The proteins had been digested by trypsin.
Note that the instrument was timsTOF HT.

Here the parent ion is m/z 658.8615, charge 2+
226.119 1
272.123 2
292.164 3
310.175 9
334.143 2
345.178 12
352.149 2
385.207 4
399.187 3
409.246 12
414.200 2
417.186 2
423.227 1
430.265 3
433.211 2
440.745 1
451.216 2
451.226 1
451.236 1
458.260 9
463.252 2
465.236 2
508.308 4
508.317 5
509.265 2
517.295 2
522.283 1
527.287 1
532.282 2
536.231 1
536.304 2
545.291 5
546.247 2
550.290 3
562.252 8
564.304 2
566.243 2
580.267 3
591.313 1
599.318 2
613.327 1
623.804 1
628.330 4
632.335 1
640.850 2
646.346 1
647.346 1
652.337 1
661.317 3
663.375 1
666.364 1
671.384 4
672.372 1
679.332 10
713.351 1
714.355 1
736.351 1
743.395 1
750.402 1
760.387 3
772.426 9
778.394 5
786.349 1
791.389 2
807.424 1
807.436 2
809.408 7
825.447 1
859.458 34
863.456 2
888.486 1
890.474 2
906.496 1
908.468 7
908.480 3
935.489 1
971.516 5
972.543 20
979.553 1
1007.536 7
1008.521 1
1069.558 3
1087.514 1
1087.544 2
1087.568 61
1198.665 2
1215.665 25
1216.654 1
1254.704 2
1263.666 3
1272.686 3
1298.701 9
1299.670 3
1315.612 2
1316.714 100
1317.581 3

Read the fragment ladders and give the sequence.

The neutral mass is 1315.708 Da for the 2+ precursor at m/z 658.8615.

Here is the y series, read from the C-terminus and starting from water plus a proton (19.018):
y2 310.175: +291.157 = a gap (could be K + Y, in either order)
y3 409.246: +99.071 = V
y4 508.317: +99.071 = V
y5 671.384: +163.067 = Y
y6 772.426: +101.042 = T
y7 859.458: +87.032 = S
y8 972.543: +113.085 = L/I
y9 1087.568: +115.025 = D
y10 1215.665: +128.097 = K
Going from the last y ion to the whole peptide (MH+): 101.05 = T

The b ladder begins at 1.007 (a proton) and is read from the N-terminus:
b(n) 345.178: +344.171 = a gap of unknown composition
b(n) 458.260: +113.082 = L/I
b(n) 545.291: +87.031 = S
b(n) 646.346: +101.055 = T
b(n) 809.408: +163.062 = Y
b(n) 908.468: +99.060 = V
b(n) 1007.536: +99.068 = V
Whole peptide (MH+, less water) minus the last b ion: 291.17 = a gap (could be K + Y, in either order)

The steps fix TKDLSTYVV[291.157 Da], where a mass stands for residues that they leave open. Any L could be I.

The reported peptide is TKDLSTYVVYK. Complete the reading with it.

291.157 Da is YK, whose residues add up to 291.158.
Total: 1315.702 Da calculated, 1315.708 Da from the precursor.

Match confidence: firm
Matched peaks: 292.164 [y2-H2O+]; 310.175 [y2+]; 334.143 [STY-H2O internal]; 345.178 [b3+]; 352.149 [STY internal]; 409.246 [y3+]; 430.265 [a4+]; 458.260 [b4+]; 465.236 [LSTY internal]; 508.317 [y4+]; 527.287 [b5-H2O+]; 545.291 [b5+]; 628.330 [b6-H2O+]; 646.346 [b6+]; 671.384 [y5+]; 772.426 [y6+]; 791.389 [b7-H2O+]; 809.408 [b7+]; 859.458 [y7+]; 890.474 [b8-H2O+]; 908.468 [b8+]; 972.543 [y8+]; 979.553 [a9+]; 1007.536 [b9+]; 1069.558 [y9-H2O+]; 1087.568 [y9+]; 1215.665 [y10+]; 1316.714 [p+]